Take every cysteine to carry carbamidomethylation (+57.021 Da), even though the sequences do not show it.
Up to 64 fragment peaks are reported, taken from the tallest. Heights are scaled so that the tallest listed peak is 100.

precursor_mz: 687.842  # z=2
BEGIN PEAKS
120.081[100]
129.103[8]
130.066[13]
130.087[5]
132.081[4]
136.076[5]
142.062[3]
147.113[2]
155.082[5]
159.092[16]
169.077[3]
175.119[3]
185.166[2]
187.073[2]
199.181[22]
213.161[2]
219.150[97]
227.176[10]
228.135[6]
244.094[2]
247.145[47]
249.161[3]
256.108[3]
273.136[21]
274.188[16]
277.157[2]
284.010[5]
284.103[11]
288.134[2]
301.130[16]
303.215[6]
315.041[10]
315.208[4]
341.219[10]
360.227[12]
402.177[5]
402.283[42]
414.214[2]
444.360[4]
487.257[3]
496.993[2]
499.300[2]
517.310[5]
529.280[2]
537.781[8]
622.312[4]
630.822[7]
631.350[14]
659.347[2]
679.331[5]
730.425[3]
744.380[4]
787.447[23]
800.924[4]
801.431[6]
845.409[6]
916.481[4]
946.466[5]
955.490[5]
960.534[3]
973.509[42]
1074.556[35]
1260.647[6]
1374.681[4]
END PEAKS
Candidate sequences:
1. NWTGEGVNDVRK 99%
Bonds covered: 11 of 11
Measured neutral mass: 1373.669 Da
Stretches of unproven order: none
Peaks accounted for: 147.113 y1+, 303.215 y2+, 402.283 y3+, 517.310 y4+, 631.350 y5+, 730.425 y6+, 787.447 y7+, 916.481 y8+, 973.509 y9+, 487.257 y9++, 1074.556 y10+, 537.781 y10++, 1260.647 y11+, 630.822 y11++, 301.130 b2+, 402.177 b3+, 129.103 y1-H2O+, 130.087 y1-NH3+, 499.300 y4-H2O+, 955.490 y9-H2O+, 622.312 y11-NH3++, 284.103 b2-NH3+, 273.136 a2+, 679.331 p-NH3++, 1374.681 p+, 244.094 int(GEG), 159.092 immonium W

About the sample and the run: The biological source of the sample is Homo sapiens. Fragmentation mode: HCD.